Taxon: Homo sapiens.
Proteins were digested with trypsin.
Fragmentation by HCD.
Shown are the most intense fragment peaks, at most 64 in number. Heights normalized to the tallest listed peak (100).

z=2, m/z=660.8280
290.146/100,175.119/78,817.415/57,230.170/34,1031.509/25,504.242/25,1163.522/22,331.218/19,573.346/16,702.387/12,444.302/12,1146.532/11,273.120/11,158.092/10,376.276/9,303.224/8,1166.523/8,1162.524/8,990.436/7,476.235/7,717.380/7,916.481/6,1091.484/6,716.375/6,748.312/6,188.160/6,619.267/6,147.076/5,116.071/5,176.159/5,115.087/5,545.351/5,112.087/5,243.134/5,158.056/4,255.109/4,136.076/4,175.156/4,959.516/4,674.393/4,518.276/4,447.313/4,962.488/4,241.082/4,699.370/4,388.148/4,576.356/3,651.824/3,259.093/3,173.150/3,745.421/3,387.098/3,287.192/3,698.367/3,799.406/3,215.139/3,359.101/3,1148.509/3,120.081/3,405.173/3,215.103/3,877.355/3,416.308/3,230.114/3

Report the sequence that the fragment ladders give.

The precursor has m/z 660.8280 and charge 2+, which gives a neutral mass of 1319.641 Da.

y series, C-terminal end first, starting from the mass of water plus a proton (19.018):
y1 175.119: +156.101 = R
y2 290.146: +115.027 = D
y3 405.173: +115.027 = D
y4 504.242: +99.069 = V
y5 619.267: +115.025 = D
y6 748.312: +129.045 = E
y7 877.355: +129.043 = E
y8 990.436: +113.081 = L/I
Step from the last y ion to MH+: 330.21 = T with the terminal +229.16

Start at 1.007 (a proton) and follow the b series from the N-terminus:
b1 331.218: +330.211 = T with the terminal +229.16
b2 444.302: +113.084 = L/I
b3 573.346: +129.044 = E
b4 702.387: +129.041 = E
b5 817.415: +115.028 = D
b6 916.481: +99.066 = V
b7 1031.509: +115.028 = D
b8 1146.532: +115.023 = D
Mass difference, last b ion to MH+ minus H2O: 156.11 = R

The peptide (tmt)-TLEEDVDDR is the match, with a theoretical mass of 1319.641 Da. The ladders do not distinguish L from I.

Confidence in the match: 0.99
Fragment annotation: R-17 immonium at 112.087; y1-17 at 158.092; y1 at 175.119; DV internal at 215.103; LE-28 internal at 215.139; intact tag at 230.170; EE-18 internal at 241.082; LE internal at 243.134; EE internal at 259.093; y2-17 at 273.120; y2 at 290.146; a1 at 303.224; b1 at 331.218; y3-17 at 388.148; y3 at 405.173; a2 at 416.308; b2 at 444.302; y4 at 504.242; a3 at 545.351; b3 at 573.346; y5 at 619.267; parent-18^2 at 651.824; a4 at 674.393; b4 at 702.387; y6 at 748.312; b5-18 at 799.406; b5 at 817.415; y7 at 877.355; b6 at 916.481; y8 at 990.436; b7 at 1031.509; b8 at 1146.532